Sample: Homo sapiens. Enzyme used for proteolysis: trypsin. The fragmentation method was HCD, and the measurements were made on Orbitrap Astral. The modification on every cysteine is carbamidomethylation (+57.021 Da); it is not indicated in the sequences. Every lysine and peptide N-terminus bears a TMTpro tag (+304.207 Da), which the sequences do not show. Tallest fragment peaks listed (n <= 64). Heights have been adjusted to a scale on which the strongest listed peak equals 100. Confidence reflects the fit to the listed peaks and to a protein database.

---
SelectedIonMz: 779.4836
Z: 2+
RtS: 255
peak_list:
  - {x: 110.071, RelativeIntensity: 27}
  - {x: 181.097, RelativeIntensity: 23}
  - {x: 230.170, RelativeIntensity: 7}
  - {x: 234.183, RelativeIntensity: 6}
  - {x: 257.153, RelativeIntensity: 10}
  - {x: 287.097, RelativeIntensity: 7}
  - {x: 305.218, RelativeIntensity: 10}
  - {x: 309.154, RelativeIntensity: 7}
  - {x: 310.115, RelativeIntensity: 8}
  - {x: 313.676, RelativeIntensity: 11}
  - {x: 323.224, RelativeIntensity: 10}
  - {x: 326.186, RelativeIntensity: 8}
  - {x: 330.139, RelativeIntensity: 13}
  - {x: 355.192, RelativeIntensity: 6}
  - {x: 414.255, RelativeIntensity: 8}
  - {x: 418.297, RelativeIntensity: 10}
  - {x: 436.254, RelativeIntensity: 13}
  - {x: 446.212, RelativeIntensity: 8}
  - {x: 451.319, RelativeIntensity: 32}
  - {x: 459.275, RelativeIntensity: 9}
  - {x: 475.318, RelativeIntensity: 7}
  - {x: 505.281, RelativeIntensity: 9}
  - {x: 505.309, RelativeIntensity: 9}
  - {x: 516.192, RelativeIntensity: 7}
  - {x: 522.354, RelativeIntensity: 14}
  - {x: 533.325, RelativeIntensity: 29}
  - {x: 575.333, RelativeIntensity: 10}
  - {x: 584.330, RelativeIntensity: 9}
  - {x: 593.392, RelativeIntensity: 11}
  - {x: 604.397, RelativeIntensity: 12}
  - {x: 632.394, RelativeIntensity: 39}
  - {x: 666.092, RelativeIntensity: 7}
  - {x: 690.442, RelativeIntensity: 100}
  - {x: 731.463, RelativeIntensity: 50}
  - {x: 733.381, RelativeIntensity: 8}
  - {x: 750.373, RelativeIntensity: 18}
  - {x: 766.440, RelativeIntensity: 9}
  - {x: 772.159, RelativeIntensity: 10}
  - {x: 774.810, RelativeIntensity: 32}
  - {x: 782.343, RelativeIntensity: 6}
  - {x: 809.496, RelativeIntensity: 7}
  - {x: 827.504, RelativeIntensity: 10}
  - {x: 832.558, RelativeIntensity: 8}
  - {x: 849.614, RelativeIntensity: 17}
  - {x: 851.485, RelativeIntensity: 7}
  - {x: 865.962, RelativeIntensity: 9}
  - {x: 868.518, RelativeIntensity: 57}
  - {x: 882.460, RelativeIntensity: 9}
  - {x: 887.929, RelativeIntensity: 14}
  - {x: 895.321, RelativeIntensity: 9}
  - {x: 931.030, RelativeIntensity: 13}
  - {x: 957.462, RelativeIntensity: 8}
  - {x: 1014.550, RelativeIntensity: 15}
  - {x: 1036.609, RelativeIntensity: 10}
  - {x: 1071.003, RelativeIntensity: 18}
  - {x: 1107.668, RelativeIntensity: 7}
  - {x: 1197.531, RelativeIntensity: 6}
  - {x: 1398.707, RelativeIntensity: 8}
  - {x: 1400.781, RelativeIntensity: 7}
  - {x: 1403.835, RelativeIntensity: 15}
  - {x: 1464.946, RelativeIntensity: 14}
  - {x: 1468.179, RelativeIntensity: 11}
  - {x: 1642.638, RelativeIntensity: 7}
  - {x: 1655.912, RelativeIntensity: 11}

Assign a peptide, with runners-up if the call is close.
{"LDVVHPAAK": 0.99}

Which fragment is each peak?
H immonium (110.071), y5^2 (414.255), b1 (418.297), y1 (451.319), y2 (522.354), b2 (533.325), y3 (593.392), a3 (604.397), b3 (632.394), y4 (690.442), b4 (731.463), y5 (827.504), b5 (868.518), b7 (1036.609)

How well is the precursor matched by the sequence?
The error is -0.6 ppm, given a calculated m/z of 779.4841.

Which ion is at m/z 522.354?
You are looking at y2 at m/z 522.354, which corresponds to the last 2 residues (AK), charge 1+.

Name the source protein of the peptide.
T-complex protein 1 subunit eta (CCT7, Q99832), residues 69 to 77.

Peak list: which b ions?
b1, b2, b3, b4, b5 and b7.